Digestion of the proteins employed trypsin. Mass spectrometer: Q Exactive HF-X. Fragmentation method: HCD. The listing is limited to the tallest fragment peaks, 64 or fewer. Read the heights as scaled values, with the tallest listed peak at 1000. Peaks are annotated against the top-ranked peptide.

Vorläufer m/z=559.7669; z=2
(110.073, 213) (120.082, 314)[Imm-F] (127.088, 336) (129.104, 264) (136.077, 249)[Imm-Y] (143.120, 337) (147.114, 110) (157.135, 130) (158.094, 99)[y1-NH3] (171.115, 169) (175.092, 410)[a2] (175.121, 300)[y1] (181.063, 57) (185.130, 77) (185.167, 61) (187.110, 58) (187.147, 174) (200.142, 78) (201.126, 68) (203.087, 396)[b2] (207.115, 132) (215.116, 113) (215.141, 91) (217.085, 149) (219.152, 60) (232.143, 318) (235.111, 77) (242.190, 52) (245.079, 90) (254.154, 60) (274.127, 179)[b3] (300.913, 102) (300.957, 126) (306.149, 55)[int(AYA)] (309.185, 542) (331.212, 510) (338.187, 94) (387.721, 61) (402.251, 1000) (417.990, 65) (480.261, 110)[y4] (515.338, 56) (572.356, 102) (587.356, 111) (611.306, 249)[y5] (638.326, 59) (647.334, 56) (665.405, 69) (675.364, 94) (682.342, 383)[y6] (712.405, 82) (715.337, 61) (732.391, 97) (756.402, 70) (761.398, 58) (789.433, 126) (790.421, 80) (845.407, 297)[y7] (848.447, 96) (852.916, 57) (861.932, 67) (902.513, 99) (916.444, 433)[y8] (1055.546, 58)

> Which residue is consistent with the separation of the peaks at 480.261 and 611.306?
The interval measures 131.045 and matches methionine (M), residue mass 131.040.

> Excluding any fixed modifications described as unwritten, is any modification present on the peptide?
No, nothing to report.

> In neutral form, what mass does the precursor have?
Taking the proton mass 1.00728 off the m/z and then multiplying by 2 gives 1117.519 Da.

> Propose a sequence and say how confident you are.
AMAYAMFASR, probability 0.99
Likely also present: DEDNKLQLVHTLNGSGLAVGR, 4+, precursor 559.81. Ions: y2 at 232.143, b2 at 245.079, y3 at 331.212, y4 at 402.251, y5 at 515.338, y6 at 572.356, b6 at 715.337, b9 at 1055.546